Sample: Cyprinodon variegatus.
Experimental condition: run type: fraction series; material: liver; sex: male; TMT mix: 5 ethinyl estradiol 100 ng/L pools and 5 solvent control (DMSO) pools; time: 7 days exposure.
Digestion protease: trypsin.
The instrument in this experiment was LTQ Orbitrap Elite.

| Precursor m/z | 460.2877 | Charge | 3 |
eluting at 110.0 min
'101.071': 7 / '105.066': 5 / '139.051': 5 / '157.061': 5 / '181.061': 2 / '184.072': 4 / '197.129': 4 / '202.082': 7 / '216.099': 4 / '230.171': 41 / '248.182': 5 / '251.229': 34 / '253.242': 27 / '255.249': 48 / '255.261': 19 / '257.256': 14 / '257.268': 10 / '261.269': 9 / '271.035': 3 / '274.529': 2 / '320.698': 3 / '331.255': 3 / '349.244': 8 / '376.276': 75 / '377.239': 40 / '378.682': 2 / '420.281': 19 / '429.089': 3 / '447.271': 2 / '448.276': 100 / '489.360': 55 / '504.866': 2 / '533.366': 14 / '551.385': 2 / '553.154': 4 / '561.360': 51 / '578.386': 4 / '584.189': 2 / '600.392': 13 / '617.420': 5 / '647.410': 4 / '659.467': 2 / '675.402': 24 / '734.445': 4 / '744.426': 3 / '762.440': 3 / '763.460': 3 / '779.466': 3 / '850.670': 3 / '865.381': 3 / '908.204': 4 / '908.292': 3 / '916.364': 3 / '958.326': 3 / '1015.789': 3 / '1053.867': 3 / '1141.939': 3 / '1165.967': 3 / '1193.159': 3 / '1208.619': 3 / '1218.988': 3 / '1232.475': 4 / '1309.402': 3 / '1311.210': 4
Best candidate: [TMT6plex]-FALNSQLK[TMT6plex]
P(correct): 99%
PTMs: a TMT 6/10/11-plex tag on the N-terminus and a TMT 6/10/11-plex tag on K8 | Precursor error: +1.9 ppm | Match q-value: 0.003 | Stretches of unproven order: none
Ions assigned:
  448.276 b2
  376.276 y1
  489.360 y2
  561.360 b3
  230.171 tag ion
  377.239 b1
  675.402 b4
  420.281 a2
  533.366 a3
  600.392 y3-NH3
  349.244 a1
  101.071 imm Q
  202.082 internal NS
  617.420 y3
  734.445 a5
  184.072 internal NS-H2O
  647.410 a4
  216.099 internal SQ
  744.426 b5-H2O
  762.440 b5